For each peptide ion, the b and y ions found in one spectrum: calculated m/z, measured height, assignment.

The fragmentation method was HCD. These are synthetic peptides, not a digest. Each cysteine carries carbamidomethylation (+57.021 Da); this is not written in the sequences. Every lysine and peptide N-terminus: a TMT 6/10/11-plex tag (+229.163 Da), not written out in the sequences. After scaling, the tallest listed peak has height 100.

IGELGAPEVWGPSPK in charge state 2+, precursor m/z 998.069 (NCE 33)
  343.254	28 "b1"
  376.276	10 "y1"
  400.276	9 "b2"
  473.328	100 "y2"
  529.318	47 "b3"
  560.361	5 "y3"
  613.343	4 "y9^2"
  642.402	29 "b4"
  657.413	37 "y4"
  699.424	39 "b5"
  714.435	73 "y5"
  770.461	76 "b6"
  900.514	42 "y6"
  996.556	30 "b8"
  999.582	16 "y7"
  1095.625	27 "b9"
  1225.678	43 "y9"
  1281.704	16 "b10"
  1296.715	3 "y10"
  1338.725	11 "b11"
  1353.736	11 "y11"
  1466.820	3 "y12"
  1522.810	6 "b13"
  1652.885	3 "y14"

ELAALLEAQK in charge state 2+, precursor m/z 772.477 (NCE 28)
  359.213	67 "b1"
  376.276	62 "y1"
  472.297	68 "b2"
  504.334	42 "y2"
  543.334	81 "b3"
  575.371	89 "y3"
  614.371	84 "b4"
  704.414	80 "y4"
  727.455	100 "b5"
  817.498	81 "y5"
  840.539	70 "b6"
  930.582	44 "y6"
  969.582	56 "b7"
  1001.619	48 "y7"
  1040.619	26 "b8"
  1072.656	42 "y8"
  1168.677	25 "b9"
  1185.740	33 "y9"

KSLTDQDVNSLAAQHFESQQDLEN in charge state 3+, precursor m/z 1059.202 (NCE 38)
  133.061	6 "y1"
  262.103	3 "y2"
  294.218	2 "b1^2"
  337.734	3 "b2^2"
  394.276	5 "b3^2"
  444.800	5 "b4^2"
  502.313	62 "b5^2"
  566.342	9 "b6^2"
  587.428	8 "b1"
  623.856	100 "b7^2"
  673.390	21 "b8^2"
  674.460	2 "b2"
  730.411	28 "b9^2"
  773.927	29 "b10^2"
  787.544	3 "b3"
  830.470	12 "b11^2"
  865.988	21 "b12^2"
  888.592	2 "b4"
  901.507	12 "b13^2"
  965.536	7 "b14^2"
  1003.619	10 "b5"
  1034.065	2 "b15^2"
  1131.677	2 "b6"
  1172.121	1 "b17^2"
  1246.704	8 "b7"
  1345.773	2 "b8"
  1459.816	2 "b9"

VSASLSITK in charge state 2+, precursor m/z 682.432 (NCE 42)
  329.239	100 "b1"
  376.276	93 "y1"
  416.271	73 "b2"
  477.323	89 "y2"
  487.308	56 "b3"
  574.340	92 "b4"
  590.407	32 "y3"
  677.440	54 "y4"
  687.424	42 "b5"
  774.456	70 "b6"
  790.524	21 "y5"
  877.556	20 "y6"
  887.540	11 "b7"
  948.593	9 "y7"
  988.588	9 "b8"
  1035.625	31 "y8"

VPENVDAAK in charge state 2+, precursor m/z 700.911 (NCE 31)
  329.239	76 "b1"
  376.276	9 "y1"
  447.313	6 "y2"
  518.350	20 "y3"
  536.795	15 "y8^2"
  555.334	4 "b3"
  633.377	11 "y4"
  669.377	2 "b4"
  732.445	2 "y5"
  768.445	2 "b5"
  846.488	8 "y6"
  883.472	12 "b6"
  975.531	1 "y7"
  1025.547	4 "b8"
  1072.584	100 "y8"

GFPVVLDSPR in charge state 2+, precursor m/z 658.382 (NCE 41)
  175.119	41 "y1"
  272.172	23 "y2"
  287.192	54 "b1"
  359.204	100 "y3"
  434.260	61 "b2"
  474.231	5 "y4"
  531.313	10 "b3"
  587.315	5 "y5"
  630.381	51 "b4"
  686.383	6 "y6"
  729.450	29 "b5"
  785.452	4 "y7"
  842.534	5 "b6"
  882.504	20 "y8"
  957.561	17 "b7"
  1029.573	3 "y9"
  1044.593	2 "b8"

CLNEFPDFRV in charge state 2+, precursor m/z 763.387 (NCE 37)
  274.187	2 "y2"
  390.201	22 "b1"
  421.256	100 "y3"
  503.285	9 "b2"
  617.328	14 "b3"
  633.336	5 "y5"
  704.848	3 "b9^2"
  746.370	33 "b4"
  780.404	5 "y6"
  893.439	23 "b5"
  1023.489	4 "y8"
  1105.519	34 "b7"
  1136.573	3 "y9"

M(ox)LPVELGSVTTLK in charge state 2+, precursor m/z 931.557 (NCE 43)
  376.276	100 "y1"
  377.206	99 "b1"
  489.360	45 "y2"
  490.290	26 "b2"
  587.342	1 "b3"
  590.407	40 "y3"
  686.411	4 "b4"
  691.455	50 "y4"
  790.524	16 "y5"
  815.453	9 "b5"
  877.556	14 "y6"
  934.577	28 "y7"
  985.559	2 "b7"
  1047.661	15 "y8"
  1072.591	2 "b8"
  1176.704	9 "y9"
  1275.772	2 "y10"
  1372.825	20 "y11"